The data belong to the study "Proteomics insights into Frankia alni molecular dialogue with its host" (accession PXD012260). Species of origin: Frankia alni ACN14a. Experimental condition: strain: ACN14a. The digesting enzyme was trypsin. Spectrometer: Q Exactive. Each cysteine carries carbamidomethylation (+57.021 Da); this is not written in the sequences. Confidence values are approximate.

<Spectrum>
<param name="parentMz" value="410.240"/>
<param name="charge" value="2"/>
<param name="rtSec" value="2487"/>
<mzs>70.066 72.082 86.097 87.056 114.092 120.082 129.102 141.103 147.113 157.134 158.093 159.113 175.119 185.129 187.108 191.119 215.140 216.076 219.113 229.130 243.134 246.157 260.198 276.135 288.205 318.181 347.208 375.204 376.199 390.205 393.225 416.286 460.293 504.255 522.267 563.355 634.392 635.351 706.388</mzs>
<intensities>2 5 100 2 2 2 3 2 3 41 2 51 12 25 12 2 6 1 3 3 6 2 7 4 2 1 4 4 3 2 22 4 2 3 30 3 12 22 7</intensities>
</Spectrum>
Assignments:
86.097,immonium L/I
157.134,a2
522.267,y4
185.129,b2
393.225,y3
635.351,y5
175.119,y1
706.388,y6
243.134,int IE
215.140,int IE-CO
219.113,int FA
376.199,y3-NH3
229.130,y2-NH3
504.255,y4-H2O
158.093,y1-NH3
246.157,y2
120.082,immonium F
191.119,int FA-CO
390.205,int IEF
318.181,y5++
Peptide matches:
- LAIEFAR [very strong, 99%]
PTMs: none; Molecular formula: C38H62N10O10; Monoisotopic mass: 818.4650 Da; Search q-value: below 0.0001; Protein: Phosphoketolase (FRAAL3470, Q0RK45); Position in protein: 766-772; Species: Frankia alni; Neutral mass: 818.465 Da; Stretches of unproven order: none